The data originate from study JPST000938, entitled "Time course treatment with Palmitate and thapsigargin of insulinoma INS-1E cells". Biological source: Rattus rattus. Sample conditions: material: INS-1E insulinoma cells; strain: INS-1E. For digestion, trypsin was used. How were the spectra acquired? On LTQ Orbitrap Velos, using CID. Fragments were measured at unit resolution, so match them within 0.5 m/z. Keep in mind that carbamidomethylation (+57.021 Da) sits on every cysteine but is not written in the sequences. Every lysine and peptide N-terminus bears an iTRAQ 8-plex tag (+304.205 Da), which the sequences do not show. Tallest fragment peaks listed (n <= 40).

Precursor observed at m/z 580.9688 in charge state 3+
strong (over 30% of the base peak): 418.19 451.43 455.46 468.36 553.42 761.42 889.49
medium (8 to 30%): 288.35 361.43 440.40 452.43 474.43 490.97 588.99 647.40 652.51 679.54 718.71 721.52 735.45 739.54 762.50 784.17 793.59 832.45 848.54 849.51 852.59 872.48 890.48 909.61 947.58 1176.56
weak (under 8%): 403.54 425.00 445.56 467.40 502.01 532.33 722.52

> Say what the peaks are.
288.35 [y2], 532.33 [y4], 647.40 [y5], 761.42 [y6], 832.45 [y7], 889.49 [y8], 445.56 [y8 2+], 502.01 [y9 2+], 652.51 [b3], 739.54 [b4], 852.59 [b5], 909.61 [b6], 455.46 [b6 2+], 490.97 [b7 2+], 784.17 [b12 2+], 872.48 [y8-NH3], 721.52 [b4-H2O], 718.71 [b11-H2O 2+], 553.42 [a2], 722.52 [b4-H2O iso1], 762.50 [y6 iso1], 890.48 [y8 iso1]

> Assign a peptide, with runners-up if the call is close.
LYASLGANDEDIR, probability 90%

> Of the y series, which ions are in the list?
y2, y4, y5, y6, y7, y8 and y9.